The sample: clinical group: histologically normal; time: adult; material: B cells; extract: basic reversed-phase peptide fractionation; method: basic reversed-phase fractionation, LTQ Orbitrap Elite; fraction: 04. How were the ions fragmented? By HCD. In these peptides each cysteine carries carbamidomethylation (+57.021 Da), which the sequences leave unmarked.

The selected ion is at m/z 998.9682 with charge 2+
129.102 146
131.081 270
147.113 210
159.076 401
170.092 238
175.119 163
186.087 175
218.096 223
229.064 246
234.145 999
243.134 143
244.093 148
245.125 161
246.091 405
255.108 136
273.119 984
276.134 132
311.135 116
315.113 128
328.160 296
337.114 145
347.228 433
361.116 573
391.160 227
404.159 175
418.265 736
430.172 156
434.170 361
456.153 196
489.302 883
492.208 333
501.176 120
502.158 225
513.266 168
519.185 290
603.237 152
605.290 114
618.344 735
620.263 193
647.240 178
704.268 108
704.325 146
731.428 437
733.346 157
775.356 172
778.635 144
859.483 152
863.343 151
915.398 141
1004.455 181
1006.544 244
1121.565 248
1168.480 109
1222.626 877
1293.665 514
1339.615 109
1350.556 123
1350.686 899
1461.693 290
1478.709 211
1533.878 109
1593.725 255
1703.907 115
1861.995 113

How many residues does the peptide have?
Peptide length = 19 residues.

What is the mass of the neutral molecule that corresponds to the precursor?
1995.922 Da = 2 × (m/z − 1.00728).

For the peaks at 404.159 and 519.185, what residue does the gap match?
Measured gap 115.026 versus residue mass 115.027: a match to aspartate (D).

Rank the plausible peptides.
SANMDQGATDFQIEAAISK (firm, 99%)

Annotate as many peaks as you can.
{"y1-H2O": 129.102, "a2": 131.081, "y1": 147.113, "b2": 159.076, "int. AN": 186.087, "int. NM-CO": 218.096, "y2": 234.145, "int. IE": 243.134, "int. DQ": 244.093, "a3": 245.125, "int. NM": 246.091, "b3-H2O": 255.108, "b3": 273.119, "int. FQ": 276.134, "y3": 347.228, "int. NMD": 361.116, "int. DFQ": 391.160, "b4": 404.159, "y4": 418.265, "y5": 489.302, "int. TDFQ": 492.208, "b5-H2O": 501.176, "b5-NH3": 502.158, "b5": 519.185, "y6": 618.344, "b6": 647.240, "b7": 704.268, "y7": 731.428, "y8": 859.483, "y9": 1006.544, "y11": 1222.626, "y12": 1293.665, "y13": 1350.686}

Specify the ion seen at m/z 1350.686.
At m/z 1350.686: y13, corresponding to the last 13 residues (GATDFQIEAAISK), charge 1+.

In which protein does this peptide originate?
Very long-chain specific acyl-CoA dehydrogenase, mitochondrial (ACADVL, P49748), residues 401 to 419.